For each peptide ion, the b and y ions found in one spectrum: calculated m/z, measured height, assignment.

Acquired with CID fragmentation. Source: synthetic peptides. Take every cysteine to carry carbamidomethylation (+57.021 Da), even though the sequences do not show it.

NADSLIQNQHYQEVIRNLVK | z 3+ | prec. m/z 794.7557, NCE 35
301.114 <2> b3
388.146 <3> b4
421.285 <1> y7 2+
473.308 <2> y4
501.230 <7> b5
614.314 <6> b6
629.409 <2> y5
631.367 <6> y10 2+
699.896 <6> y11 2+
742.373 <3> b7
763.926 <6> y12 2+
771.353 <1> b13 2+
820.887 <31> b14 2+
841.562 <1> y7
877.429 <17> b15 2+
884.976 <74> y14 2+
941.518 <100> y15 2+
955.479 <1> b16 2+
970.604 <2> y8
998.060 <32> y16 2+
1012.501 <2> b17 2+
1041.576 <57> y17 2+
1069.043 <7> b18 2+
1099.090 <80> y18 2+
1118.577 <15> b19 2+
1121.533 <2> b10
1134.608 <3> y19 2+

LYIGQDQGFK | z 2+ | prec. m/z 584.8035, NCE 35
277.155 <51> b2
294.181 <1> y2
351.203 <6> y3
361.677 <1> y6 2+
390.239 <11> b3
447.260 <47> b4
479.261 <10> y4
528.261 <10> y9 2+
575.319 <8> b5
594.288 <8> y5
690.346 <7> b6
722.347 <9> y6
779.368 <81> y7
818.404 <3> b7
875.426 <3> b8
892.452 <100> y8
1022.494 <5> b9
1055.516 <2> y9

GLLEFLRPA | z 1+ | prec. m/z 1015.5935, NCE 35
413.239 <6> b4
560.308 <9> b5
603.361 <53> y5
673.392 <10> b6
732.404 <4> y6
829.493 <100> b7
845.488 <3> y7
926.546 <8> b8
958.572 <1> y8

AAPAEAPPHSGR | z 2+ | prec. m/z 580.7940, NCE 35
319.172 <2> y3
440.214 <4> b5
493.738 <2> b11 2+
509.757 <100> y10 2+
511.251 <15> b6
545.275 <2> y11 2+
553.284 <2> y5
650.337 <40> y6
721.374 <12> y7
842.416 <1> b9
850.417 <6> y8
921.454 <2> y9
1018.506 <1> y10

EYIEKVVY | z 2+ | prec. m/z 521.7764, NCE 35
182.081 <100> y1
281.150 <25> y2
293.113 <11> b2
375.723 <19> y6 2+
380.218 <5> y3
381.705 <2> b6 2+
406.197 <4> b3
431.239 <11> b7 2+
457.255 <4> y7 2+
508.313 <33> y4
637.356 <33> y5
663.335 <5> b5
750.440 <19> y6
762.403 <7> b6
861.472 <42> b7

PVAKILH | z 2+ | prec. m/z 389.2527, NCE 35
156.077 <24> y1
197.128 <25> b2
268.166 <7> b3
269.161 <7> y2
291.192 <2> y5 2+
311.718 <1> b6 2+
340.726 <14> y6 2+
382.245 <18> y3
396.261 <4> b4
509.345 <8> b5
510.340 <12> y4
581.377 <100> y5
622.429 <31> b6
680.445 <14> y6

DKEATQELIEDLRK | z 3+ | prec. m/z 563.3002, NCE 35
208.653 <4> y3 2+
244.129 <4> b2
266.166 <2> y4 2+
303.214 <1> y2
330.687 <2> y5 2+
373.172 <5> b3
387.229 <6> y6 2+
401.682 <3> b7 2+
416.298 <8> y3
444.209 <7> b4
458.225 <3> b8 2+
508.293 <1> y8 2+
514.767 <2> b9 2+
531.325 <8> y4
545.257 <7> b5
572.322 <1> y9 2+
622.846 <8> y10 2+
636.801 <1> b11 2+
658.364 <46> y11 2+
660.367 <22> y5
673.315 <1> b6
722.886 <100> y12 2+
771.394 <6> b13 2+
773.452 <14> y6
786.933 <2> y13 2+
802.358 <7> b7
886.536 <3> y7
915.442 <8> b8
1015.578 <1> y8
1028.526 <1> b9

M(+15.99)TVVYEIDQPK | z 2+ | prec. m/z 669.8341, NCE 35
244.166 <12> y2
249.090 <24> b2
348.159 <38> b3
365.193 <2> y6 2+
372.224 <14> y3
447.227 <31> b4
487.251 <24> y4
496.258 <5> y8 2+
545.793 <12> y9 2+
600.335 <19> y5
610.291 <12> b5
729.378 <29> y6
739.333 <5> b6
852.417 <12> b7
892.441 <100> y7
967.444 <10> b8
991.509 <93> y8
1090.578 <36> y9
1095.503 <19> b9
1192.555 <5> b10

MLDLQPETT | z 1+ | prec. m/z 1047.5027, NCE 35
360.159 <11> b3
447.209 <48> y4
473.243 <17> b4
575.267 <16> y5
601.301 <83> b5
688.351 <4> y6
698.354 <3> b6
803.378 <4> y7
827.397 <30> b7
916.462 <5> y8
928.444 <100> b8